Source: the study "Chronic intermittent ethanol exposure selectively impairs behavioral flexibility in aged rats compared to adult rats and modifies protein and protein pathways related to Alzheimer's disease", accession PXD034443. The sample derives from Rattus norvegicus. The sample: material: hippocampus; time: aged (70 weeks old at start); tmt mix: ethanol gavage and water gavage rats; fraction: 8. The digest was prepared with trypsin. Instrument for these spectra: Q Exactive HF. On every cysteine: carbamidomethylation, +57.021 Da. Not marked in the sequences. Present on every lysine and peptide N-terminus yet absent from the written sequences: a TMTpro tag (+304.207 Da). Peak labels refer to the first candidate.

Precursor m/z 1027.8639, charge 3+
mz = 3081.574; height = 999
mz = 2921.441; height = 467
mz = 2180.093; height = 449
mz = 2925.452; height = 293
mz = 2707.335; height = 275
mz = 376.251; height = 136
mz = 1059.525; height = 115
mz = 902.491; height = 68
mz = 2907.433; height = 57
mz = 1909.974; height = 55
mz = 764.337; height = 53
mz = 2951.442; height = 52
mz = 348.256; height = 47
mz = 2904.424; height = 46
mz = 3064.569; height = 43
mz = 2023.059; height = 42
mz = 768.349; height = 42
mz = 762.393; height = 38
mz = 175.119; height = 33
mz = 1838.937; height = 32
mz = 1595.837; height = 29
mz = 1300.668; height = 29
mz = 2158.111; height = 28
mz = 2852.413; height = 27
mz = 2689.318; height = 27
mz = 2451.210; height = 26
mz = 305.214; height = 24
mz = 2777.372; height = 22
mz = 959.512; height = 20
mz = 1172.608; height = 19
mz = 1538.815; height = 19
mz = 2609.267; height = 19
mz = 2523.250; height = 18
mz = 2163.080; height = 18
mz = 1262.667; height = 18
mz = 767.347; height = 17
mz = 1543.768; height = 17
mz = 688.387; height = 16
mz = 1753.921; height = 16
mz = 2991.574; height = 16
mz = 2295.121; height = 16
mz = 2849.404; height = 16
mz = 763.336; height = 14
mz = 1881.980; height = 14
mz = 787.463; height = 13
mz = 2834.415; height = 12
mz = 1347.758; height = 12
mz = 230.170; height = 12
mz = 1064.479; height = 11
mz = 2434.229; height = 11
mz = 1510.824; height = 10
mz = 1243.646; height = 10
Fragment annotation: none
Best match: unassigned
Observed mass: 3080.570 Da